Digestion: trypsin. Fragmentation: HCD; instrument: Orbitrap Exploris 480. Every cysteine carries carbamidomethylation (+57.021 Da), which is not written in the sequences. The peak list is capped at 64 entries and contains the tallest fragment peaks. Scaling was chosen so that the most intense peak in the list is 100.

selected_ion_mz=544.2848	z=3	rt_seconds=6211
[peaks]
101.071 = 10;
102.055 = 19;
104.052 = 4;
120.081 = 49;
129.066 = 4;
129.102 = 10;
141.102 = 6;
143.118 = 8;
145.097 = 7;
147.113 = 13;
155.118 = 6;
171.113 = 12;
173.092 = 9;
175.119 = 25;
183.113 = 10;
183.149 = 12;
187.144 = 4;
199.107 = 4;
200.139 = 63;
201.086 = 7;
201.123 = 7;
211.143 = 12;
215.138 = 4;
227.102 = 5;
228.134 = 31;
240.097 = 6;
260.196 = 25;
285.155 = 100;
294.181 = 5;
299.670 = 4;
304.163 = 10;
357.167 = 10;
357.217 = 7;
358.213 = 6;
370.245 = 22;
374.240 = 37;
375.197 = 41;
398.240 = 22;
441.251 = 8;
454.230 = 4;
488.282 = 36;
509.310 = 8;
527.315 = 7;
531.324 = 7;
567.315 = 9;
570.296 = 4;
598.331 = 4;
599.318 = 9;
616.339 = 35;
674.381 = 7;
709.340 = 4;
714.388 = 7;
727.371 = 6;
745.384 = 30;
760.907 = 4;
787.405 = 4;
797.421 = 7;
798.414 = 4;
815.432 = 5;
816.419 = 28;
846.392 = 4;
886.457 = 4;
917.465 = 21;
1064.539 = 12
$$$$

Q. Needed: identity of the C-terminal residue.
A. Arginine (R)

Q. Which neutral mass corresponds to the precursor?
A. 1629.833 Da, which is the difference m/z − 1.00728 multiplied by 3.

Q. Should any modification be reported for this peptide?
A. No, none.

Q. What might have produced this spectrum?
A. NIEPLFTAEQIAER
Confidence in the match: 0.99
Alternatives: none close

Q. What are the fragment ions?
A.
imm Q	101.07
imm E	102.06
imm F	120.08
int. TA-CO	145.10
int. TA	173.09
y1+	175.12
int. PL-CO	183.15
int. EP-CO	199.11
a2+	200.14
int. AE	201.09
int. PL	211.14
int. EP	227.10
b2+	228.13
y5-H2O++	299.67
y2+	304.16
int. PLF	358.21
y3+	375.20
b4+	454.23
y4+	488.28
b5+	567.32
y5-H2O+	598.33
y5-NH3+	599.32
y5+	616.34
b6+	714.39
y6-H2O+	727.37
y6+	745.38
b7-H2O+	797.42
b7-NH3+	798.41
b7+	815.43
y7+	816.42
b8+	886.46
y8+	917.47
y9+	1064.54

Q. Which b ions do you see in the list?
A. b2, b4, b5, b6, b7 and b8.